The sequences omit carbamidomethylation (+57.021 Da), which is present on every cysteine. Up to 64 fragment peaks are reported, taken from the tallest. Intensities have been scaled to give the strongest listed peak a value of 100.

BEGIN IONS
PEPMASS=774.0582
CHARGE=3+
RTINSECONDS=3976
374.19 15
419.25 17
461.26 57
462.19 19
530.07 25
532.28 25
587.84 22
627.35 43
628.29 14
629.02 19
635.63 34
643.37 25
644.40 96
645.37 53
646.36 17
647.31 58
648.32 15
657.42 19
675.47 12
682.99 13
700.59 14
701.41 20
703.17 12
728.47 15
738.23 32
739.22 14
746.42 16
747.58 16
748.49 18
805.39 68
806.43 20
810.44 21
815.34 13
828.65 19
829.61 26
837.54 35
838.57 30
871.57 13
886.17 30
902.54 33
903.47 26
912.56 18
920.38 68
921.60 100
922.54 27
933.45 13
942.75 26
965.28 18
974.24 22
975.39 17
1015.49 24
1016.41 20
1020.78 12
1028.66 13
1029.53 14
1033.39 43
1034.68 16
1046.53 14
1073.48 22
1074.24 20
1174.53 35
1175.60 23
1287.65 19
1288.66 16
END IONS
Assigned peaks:
* 374.19 = y3
* 461.26 = y4
* 647.31 = y5
* 748.49 = y6
* 805.39 = y7
* 920.38 = y8
* 1033.39 = y9
* 419.25 = b4
* 532.28 = b5
* 1046.53 = b11
* 1174.53 = b12
* 587.84 = b12 2+
* 1287.65 = b13
* 644.40 = b13 2+
* 837.54 = b17 2+
* 974.24 = b19 2+
* 1073.48 = b21 2+
* 1015.49 = y9-H2O
* 627.35 = b6-H2O
* 921.60 = b18-H2O 2+
* 462.19 = y4 iso1
* 628.29 = b6-H2O iso1
* 648.32 = y5 iso1
* 806.43 = y7 iso1
* 1175.60 = b12 iso1
* 1288.66 = b13 iso1
Sequences that fit:
  M[+15.9949]TGILIGDGTAQILDGTWSQAR (very strong)
Mods: oxidation on M1
Theoretical neutral mass: 2319.1529 Da
Mass error: -0.1 ppm
Share of listed intensity explained: 54%
Bond coverage: 12 of 21
Protein's organism: Trypanosoma cruzi
Neutral mass: 2319.153 Da
Residues whose order the peaks leave open: M1-I4, I6-A11, Q20-A21

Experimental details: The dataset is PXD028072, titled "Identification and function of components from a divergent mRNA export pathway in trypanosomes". Sample species: Trypanosoma cruzi Dm28c. Conditions of this sample: strain: Dm28c; genotype: wild type. Digest: trypsin. Which instrument? LTQ Orbitrap XL ETD. Fragment m/z values are accurate only to about 0.5.